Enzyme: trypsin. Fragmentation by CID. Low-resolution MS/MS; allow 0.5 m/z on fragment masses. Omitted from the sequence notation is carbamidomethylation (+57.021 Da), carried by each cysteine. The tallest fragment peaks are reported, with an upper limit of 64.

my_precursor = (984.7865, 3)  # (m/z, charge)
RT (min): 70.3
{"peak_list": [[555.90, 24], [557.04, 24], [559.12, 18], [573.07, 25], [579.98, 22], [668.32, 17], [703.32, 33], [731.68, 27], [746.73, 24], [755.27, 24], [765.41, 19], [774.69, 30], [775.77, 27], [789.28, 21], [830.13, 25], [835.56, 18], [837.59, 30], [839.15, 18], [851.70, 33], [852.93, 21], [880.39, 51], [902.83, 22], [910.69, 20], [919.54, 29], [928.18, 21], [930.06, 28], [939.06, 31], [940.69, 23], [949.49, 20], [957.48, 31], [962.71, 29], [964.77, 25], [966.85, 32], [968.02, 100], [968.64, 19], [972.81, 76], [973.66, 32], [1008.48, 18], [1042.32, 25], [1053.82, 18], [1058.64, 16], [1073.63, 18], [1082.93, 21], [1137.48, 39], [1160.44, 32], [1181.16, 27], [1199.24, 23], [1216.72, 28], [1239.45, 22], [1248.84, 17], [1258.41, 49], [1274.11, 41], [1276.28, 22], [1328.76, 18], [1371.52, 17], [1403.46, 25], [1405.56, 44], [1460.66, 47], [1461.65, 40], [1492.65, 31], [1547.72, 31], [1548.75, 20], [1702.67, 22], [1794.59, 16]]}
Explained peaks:
765.41	y7
880.39	y8 +D
1008.48	y9 +Q
1137.48	y10 +E
1460.66	y13 +PLL
1547.72	y14 +S
774.69	y14++
839.15	y15++ +E
939.06	y17++ +SL
1082.93	y20++ +GET
789.28	b7
1405.56	b13
703.32	b13++
1492.65	b14 +S
746.73	b14++
1702.67	b16 +PL
851.70	b16++
972.81	b18++ +LE
1160.44	b21++ +QDM
1216.72	b22++ +L
930.06	y17-H2O++
1073.63	y20-H2O++
1181.16	y22-H2O++
1461.65	y13 M+1
1548.75	y14 M+1
Top candidate: QMEANQSGETSLESPLLEQDMLTDASK
Probability correct: 0.90
Mass error: +0.0 ppm
Matched intensity: 43%
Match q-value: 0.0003
Measured neutral mass: 2951.338 Da
Order taken from the database: Q1-S7, G8-T10, S11-L12, P15-L16, T23-K27